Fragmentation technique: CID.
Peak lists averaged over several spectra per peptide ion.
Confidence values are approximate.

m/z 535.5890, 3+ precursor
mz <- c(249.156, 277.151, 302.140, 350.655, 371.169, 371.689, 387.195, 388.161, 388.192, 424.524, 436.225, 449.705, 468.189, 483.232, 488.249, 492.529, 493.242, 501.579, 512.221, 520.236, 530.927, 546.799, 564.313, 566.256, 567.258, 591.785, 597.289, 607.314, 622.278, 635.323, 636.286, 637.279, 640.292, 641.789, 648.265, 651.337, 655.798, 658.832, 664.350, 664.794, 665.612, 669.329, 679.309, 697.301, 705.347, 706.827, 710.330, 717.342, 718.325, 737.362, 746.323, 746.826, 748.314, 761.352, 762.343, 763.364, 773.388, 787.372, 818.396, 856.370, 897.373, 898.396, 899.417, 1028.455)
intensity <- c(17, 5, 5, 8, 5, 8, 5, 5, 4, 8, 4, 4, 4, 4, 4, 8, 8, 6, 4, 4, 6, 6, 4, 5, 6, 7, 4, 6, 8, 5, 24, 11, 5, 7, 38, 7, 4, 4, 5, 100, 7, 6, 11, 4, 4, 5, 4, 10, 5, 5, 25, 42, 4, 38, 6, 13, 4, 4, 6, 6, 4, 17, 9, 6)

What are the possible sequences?
LYGPFEHLC(cam)TPDR, 99%

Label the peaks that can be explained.
- a2, 249.156
- b2, 277.151
- GPF internal, 302.140
- y3, 387.195
- y10 3+, 424.524
- y7 2+, 449.705
- y4, 488.249
- HLC(cam)T internal, 512.221
- y10 2+, 636.286
- y5, 648.265
- y11-H2O 2+, 655.798
- y11 2+, 664.794
- y12 2+, 746.323
- y12 2+ isotope, 746.826
- y6, 761.352
- y6 isotope, 762.343
- y7, 898.396